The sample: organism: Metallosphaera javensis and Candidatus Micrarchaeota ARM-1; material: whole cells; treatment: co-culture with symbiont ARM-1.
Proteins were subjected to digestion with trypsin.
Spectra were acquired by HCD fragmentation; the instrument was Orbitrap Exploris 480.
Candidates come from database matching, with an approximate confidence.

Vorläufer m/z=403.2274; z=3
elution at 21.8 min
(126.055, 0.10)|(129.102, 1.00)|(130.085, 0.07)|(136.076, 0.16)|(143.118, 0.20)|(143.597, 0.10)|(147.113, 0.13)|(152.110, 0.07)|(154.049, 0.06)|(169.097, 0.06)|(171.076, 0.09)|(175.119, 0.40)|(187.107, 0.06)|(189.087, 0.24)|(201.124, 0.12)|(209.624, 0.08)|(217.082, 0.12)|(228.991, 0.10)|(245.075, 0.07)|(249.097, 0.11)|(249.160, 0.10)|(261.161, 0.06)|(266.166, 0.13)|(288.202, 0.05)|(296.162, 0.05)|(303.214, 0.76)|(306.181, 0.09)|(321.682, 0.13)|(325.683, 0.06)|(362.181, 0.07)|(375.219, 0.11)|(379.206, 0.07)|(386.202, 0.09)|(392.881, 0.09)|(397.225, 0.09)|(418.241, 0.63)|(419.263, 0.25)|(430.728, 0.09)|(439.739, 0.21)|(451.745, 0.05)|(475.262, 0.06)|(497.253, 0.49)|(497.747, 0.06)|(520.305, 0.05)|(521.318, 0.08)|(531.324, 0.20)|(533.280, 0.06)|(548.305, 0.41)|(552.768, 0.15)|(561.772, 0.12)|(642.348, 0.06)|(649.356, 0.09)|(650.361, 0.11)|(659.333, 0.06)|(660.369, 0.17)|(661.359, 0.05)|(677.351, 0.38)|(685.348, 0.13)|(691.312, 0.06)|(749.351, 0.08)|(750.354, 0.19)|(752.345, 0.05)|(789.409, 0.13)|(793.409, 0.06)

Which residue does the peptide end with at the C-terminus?
It is arginine (R).

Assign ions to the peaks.
y(1) = 175.12, y(2) = 303.21, y(2)++ = 152.11, y(3) = 418.24, y(3)++ = 209.62, y(4) = 531.32, y(4)++ = 266.17, y(5) = 660.37, y(6) = 789.41, y(7)++ = 451.75, y(8)++ = 533.28, b(2) = 306.18, b(3) = 419.26, b(4) = 548.31, b(5) = 677.35, y(2)-NH3++ = 143.60, y(5)-H2O++ = 321.68, y(6)-H2O++ = 386.20, b(5)-H2O = 659.33, a(5) = 649.36, parent-H2O+++ = 397.23, immonium Y = 136.08

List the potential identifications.
K[Methyl]YLEEIDKR
Estimated confidence: 90%

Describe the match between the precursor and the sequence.
Expected m/z 403.2276; deviation -0.4 ppm.

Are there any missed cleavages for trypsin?
The number of missed sites is 1: after K8.